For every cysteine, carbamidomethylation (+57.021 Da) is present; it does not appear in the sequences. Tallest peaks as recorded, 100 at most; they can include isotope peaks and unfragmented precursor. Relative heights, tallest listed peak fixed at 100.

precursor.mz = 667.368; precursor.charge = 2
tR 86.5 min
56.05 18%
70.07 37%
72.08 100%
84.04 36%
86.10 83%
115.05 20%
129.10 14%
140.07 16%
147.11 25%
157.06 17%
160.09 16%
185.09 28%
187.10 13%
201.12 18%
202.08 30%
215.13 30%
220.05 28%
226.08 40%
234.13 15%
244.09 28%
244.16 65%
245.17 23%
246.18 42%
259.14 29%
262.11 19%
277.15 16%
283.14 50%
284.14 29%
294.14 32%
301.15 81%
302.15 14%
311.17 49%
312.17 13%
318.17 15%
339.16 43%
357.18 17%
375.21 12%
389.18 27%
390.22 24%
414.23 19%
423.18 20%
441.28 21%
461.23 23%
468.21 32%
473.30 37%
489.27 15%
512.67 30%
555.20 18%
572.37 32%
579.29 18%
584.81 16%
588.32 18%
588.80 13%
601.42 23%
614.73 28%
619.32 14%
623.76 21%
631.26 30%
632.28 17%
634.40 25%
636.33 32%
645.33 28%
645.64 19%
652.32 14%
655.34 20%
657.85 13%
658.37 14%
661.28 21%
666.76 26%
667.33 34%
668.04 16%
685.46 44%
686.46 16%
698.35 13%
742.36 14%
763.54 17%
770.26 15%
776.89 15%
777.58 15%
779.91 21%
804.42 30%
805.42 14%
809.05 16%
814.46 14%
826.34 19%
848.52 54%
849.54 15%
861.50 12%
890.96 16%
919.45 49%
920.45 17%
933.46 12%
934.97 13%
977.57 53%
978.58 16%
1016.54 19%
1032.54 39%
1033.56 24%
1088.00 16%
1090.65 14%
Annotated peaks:
m/z 72.08: V immonium
m/z 86.10: L/I immonium
m/z 848.52: y7
m/z 977.57: y8
m/z 685.46: y6
m/z 339.16: b3-H2O
m/z 246.18: y2
m/z 226.08: b2-H2O
m/z 473.30: y4
m/z 84.04: E-H2O immonium
m/z 572.37: y5
m/z 468.21: b4-H2O
m/z 631.26: b5-H2O
m/z 244.09: b2
m/z 147.11: y1
m/z 357.18: b3
m/z 686.46: y6 isotope
m/z 129.10: y1-H2O
m/z 658.37: precursor-H2O++
m/z 1090.65: y9
Rank 1: ENLEYLVNLVK 0.99
Modifications: none
Backbone bonds with an ion: 8 of 10
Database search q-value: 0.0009
Source protein: Putative quinone-oxidoreductase-like protein (L484_015814, W9RLQ1)
Position in protein: 288-298
Order not fixed by the main ion series: E1-N2, N8-L9

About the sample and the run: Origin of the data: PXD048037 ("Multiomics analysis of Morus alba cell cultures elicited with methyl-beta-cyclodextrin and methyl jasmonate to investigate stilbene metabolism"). The sample under study is from Morus alba. Conditions of this sample: material: suspension culture cells; extract: total protein, phenol extraction, tryptic digest. The proteins were cleaved with trypsin. Instrument: 6550 iFunnel Q-TOF LC/MS, CID.